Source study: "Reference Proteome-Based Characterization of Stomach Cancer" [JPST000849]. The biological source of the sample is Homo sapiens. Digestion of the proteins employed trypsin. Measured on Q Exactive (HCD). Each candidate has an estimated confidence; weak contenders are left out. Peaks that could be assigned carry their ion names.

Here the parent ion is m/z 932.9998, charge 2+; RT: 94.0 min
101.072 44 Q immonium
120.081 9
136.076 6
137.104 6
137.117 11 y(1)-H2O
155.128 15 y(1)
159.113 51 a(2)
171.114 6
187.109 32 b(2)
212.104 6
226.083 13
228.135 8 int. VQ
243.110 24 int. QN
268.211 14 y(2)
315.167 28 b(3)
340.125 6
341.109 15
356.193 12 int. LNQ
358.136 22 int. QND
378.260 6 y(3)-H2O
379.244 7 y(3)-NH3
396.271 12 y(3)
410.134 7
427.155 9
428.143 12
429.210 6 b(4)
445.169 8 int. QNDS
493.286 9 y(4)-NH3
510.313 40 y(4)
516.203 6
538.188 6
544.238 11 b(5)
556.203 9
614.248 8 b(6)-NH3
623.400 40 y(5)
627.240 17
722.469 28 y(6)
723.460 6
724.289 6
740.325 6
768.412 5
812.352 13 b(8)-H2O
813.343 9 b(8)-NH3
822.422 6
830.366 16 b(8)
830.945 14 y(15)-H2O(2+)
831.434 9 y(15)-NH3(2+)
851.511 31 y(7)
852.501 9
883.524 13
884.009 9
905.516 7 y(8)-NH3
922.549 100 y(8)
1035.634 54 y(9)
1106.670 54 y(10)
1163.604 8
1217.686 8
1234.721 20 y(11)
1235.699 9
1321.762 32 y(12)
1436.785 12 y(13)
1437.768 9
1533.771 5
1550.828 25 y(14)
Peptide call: SVQNDSQAIAEVLNQLK[Label:13C(6)15N(2)] (confidence 99%)
Modified residues: a heavy SILAC label on K17; Bonds covered: 15 of 16; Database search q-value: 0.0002; Protein: Desmoplakin (DSP, P15924); Location: 711-727; Organism: Homo sapiens; Observed mass: 1863.985 Da; Order taken from the database: S1-V2